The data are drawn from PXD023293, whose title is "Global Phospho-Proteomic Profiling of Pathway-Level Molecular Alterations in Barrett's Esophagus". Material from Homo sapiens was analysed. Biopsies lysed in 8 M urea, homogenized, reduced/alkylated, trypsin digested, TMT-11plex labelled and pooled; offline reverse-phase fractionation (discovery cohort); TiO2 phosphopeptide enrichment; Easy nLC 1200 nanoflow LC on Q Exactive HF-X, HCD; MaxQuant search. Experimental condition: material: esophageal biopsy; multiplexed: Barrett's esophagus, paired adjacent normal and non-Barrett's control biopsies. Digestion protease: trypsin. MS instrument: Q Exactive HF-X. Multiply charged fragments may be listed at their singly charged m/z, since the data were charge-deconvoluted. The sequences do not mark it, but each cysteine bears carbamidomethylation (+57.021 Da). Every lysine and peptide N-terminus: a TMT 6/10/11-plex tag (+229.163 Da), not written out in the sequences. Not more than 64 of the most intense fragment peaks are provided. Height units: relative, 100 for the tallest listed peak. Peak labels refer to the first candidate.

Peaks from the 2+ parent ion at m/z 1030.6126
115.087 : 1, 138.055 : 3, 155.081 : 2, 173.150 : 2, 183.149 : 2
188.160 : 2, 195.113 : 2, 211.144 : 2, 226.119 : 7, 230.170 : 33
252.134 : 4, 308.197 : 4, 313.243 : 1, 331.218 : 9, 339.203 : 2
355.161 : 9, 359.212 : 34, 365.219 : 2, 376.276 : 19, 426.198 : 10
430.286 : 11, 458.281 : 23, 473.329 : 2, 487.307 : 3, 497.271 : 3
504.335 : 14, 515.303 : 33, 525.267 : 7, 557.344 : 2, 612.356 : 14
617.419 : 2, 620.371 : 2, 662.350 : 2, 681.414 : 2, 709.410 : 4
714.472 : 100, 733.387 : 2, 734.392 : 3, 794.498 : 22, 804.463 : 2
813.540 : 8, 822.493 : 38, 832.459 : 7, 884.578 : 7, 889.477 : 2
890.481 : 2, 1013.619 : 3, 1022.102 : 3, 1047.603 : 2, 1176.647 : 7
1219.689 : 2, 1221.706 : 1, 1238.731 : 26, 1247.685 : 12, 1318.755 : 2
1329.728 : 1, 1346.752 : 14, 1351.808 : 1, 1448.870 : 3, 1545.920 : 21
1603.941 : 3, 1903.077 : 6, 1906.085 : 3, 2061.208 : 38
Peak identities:
376.276 → y1 +K
504.335 → y2 +Q
617.419 → y3 +L
714.472 → y4 +P
813.540 → y5 +V
884.578 → y6 +A
1013.619 → y7 +E
1238.731 → y9 +PQ
1351.808 → y10 +L
1448.870 → y11 +P
1545.920 → y12 +P
359.212 → b1 +E
458.281 → b2 +V
515.303 → b3 +G
612.356 → b4 +P
709.410 → b5 +P
822.493 → b6 +L
1047.603 → b8 +PQ
1176.647 → b9 +E
1247.685 → b10 +A
1346.752 → b11 +V
1221.706 → y9-NH3
1329.728 → b11-NH3
331.218 → a1
430.286 → a2
487.307 → a3
681.414 → a5
794.498 → a6
1219.689 → a10
1318.755 → a11
1022.102 → p-NH3++
155.081 → internal GP
183.149 → internal PL-CO
195.113 → internal PP
211.144 → internal PL
226.119 → internal PQ
252.134 → internal GPP
308.197 → internal PPL
339.203 → internal LPQ
355.161 → internal PQE
365.219 → internal GPPL
426.198 → internal PQEA
525.267 → internal PQEAV
662.350 → internal PPLPQE
230.170 → intact tag
Plausible peptides:
1) EVGPPLPQEAVPLQK, probability 99%
Monoisotopic mass: 2059.2083 Da; Mass error: +1.1 ppm; Share of listed intensity explained: 86%; Backbone bonds with an ion: 13 of 14; Species: Homo sapiens